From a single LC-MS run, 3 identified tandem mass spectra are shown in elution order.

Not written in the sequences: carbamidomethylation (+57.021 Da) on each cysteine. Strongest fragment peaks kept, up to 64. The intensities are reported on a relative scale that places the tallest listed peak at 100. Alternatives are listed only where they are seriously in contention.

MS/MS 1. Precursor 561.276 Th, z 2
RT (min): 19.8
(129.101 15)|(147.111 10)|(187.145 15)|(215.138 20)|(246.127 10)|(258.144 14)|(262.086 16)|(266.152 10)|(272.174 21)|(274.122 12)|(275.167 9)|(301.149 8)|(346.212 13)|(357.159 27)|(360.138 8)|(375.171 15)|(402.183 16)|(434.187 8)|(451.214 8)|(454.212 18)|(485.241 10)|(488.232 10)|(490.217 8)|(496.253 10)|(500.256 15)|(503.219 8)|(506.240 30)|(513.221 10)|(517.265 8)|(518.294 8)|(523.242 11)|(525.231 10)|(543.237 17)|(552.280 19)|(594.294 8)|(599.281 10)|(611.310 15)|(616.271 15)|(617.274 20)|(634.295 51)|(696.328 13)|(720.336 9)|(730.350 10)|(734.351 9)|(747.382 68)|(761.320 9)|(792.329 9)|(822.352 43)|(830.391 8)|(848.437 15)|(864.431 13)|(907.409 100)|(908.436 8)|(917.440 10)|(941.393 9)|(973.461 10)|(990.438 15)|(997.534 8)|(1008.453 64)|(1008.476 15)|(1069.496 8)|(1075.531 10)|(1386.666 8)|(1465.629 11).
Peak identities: 907.409 y7, 747.382 y6, 1008.453 y8, 634.295 y5, 506.240 y4, 357.159 b3-H2O, 215.138 b2, 617.274 y5-NH3, 552.280 precursor-H2O++, 454.212 y7++, 262.086 internal-TC, 990.438 y8-H2O, 187.145 a2, 129.101 y1-H2O, 375.171 b3, 258.144 y2-NH3, 346.212 y3, 274.122 internal-CL, 246.127 internal-CL-CO, 730.350 y6-NH3, 599.281 b5-NH3, 147.111 y1, 275.167 y2
Peptide: ITCLQCAQK
ID confidence: 0.99
Alternative assignments: none in contention
Theoretical neutral mass: 1120.5369 Da; Explained intensity: 55%; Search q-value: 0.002; Measured neutral mass: 1120.537 Da

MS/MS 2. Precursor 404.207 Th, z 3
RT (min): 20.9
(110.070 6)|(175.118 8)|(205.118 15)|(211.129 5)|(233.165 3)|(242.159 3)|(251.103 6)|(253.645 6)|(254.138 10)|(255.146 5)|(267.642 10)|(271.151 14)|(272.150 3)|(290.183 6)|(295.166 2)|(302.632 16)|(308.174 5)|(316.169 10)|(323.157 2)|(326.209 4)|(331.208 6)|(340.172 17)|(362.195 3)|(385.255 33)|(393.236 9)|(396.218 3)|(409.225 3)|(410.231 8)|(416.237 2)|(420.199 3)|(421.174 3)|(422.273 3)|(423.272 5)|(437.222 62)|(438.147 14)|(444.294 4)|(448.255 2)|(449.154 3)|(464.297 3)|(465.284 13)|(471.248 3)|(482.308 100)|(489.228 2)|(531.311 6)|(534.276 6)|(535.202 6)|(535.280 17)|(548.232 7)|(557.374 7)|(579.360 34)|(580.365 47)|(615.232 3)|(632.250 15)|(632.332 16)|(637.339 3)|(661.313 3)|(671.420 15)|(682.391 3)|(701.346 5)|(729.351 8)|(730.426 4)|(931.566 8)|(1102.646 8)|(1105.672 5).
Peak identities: 482.308 y4, 437.222 b4-H3PO4, 579.360 y5, 385.255 y3, 340.172 b3-H3PO4, 632.250 b5, 271.151 b2, 438.147 b3, 465.284 y4-NH3, 316.169 b6-H3PO4++, 267.642 b5-H3PO4++, 175.118 y1, 534.276 b5-H3PO4, 535.202 b4, 290.183 y5++, 464.297 y4-H2O, 615.232 b5-NH3
Peptide: NRS(+79.97)PPPPPIR
ID confidence: 0.99
Alternative assignments: none in contention
Theoretical neutral mass: 1209.6020 Da; Explained intensity: 53%; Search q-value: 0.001; Measured neutral mass: 1209.599 Da

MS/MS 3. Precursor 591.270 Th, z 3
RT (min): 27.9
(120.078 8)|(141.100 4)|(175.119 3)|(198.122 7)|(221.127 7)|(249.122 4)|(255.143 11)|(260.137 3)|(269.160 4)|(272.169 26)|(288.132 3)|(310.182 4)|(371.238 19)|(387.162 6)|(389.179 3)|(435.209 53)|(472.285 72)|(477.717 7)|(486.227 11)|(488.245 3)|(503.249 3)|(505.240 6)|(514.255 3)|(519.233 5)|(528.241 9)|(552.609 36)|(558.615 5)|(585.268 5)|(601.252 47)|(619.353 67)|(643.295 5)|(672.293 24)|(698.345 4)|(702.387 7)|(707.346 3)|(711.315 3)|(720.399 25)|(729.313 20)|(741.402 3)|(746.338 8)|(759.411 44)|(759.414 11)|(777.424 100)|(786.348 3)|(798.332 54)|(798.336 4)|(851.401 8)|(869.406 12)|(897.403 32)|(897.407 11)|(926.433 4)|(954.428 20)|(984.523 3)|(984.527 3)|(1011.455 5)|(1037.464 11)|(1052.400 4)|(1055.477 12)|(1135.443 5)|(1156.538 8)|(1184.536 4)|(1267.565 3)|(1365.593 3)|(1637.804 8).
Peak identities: 777.424 y7, 472.285 y4, 619.353 y5, 601.252 b5, 272.169 y2, 720.399 y6, 672.293 b6, 954.428 b10-H3PO4, 729.313 b7, 371.238 y3, 1055.477 b11-H3PO4, 255.143 y2-NH3, 897.407 b9-H3PO4, 759.414 y7-H2O, 486.227 b4, 528.241 b11-H3PO4++, 120.078 Imm-F, 702.387 y6-H2O, 221.127 internal-TF-CO, 477.717 b10-H3PO4++, 387.162 b3, 585.268 precursor-H2O+++, 1135.443 b11-H2O, 558.615 precursor-H3PO4+++, 1052.400 b10, 310.182 y5++, 249.122 internal-TF, 798.336 b8-H3PO4, 175.119 y1
Peptide: DRDVDAGS(+79.97)VGTFTVPR
ID confidence: 0.99
Alternative assignments: none in contention
Theoretical neutral mass: 1770.7938 Da; Explained intensity: 60%; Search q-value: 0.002; Measured neutral mass: 1770.788 Da

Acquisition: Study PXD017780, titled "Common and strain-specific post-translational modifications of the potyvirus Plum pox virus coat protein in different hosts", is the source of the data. Virions precipitated with methanol-chloroform, reduced, alkylated, digested with Lys-C/trypsin, phosphopeptides enriched by IMAC and Oligo R3, analyzed by nano LC-MS/MS on TripleTOF 5600 in data-dependent mode. Conditions of this sample: material: purified virions; extract: phosphopeptide enrichment (IMAC). Enzyme: trypsin. What were the spectra measured on? TripleTOF 5600.